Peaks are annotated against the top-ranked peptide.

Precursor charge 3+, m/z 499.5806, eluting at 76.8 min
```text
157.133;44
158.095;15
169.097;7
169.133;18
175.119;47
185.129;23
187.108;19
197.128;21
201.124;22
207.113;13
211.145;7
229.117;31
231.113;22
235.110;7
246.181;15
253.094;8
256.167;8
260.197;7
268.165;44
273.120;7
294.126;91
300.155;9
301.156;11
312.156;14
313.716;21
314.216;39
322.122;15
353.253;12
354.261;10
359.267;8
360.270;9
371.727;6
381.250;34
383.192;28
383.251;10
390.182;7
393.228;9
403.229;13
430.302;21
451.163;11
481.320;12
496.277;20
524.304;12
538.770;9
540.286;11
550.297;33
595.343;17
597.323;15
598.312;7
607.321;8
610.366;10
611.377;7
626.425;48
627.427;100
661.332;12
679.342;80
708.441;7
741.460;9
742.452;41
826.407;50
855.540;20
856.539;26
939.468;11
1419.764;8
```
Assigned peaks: 175.119 -> y1, 597.323 -> y5, 158.095 -> y1-NH3, 207.113 -> a2, 939.468 -> y8, 540.286 -> y4, 538.770 -> y9^2+, 393.228 -> y3, 235.110 -> b2
Shortlist: {"FSSVHDNIGFFAR": "probable"}
From protein: Methyltransferase (Rmet_2466, Q1LKI3)
Position in protein: 140-152
Observed mass: 1495.720 Da
Stretches of unproven order: F1-S2, S3-V4, D6-I8, F11-A12
Probable second peptide in the scan: AALDPVAIVK [z=2] - 246.181 -> y2, 256.167 -> b3, 359.267 -> y3, 430.302 -> y4, 626.425 -> y6

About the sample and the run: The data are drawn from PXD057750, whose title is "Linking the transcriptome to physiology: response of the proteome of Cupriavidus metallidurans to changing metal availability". Species sampled: Cupriavidus metallidurans CH34. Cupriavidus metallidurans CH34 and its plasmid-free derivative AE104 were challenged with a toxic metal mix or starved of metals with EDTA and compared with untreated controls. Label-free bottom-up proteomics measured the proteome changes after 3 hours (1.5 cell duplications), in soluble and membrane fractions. The sample: medium: Tris-buffered mineral salt medium with sodium gluconate. Digestion of the proteins employed trypsin. Peptides were fragmented with HCD and the spectra were recorded on Orbitrap Exploris 480.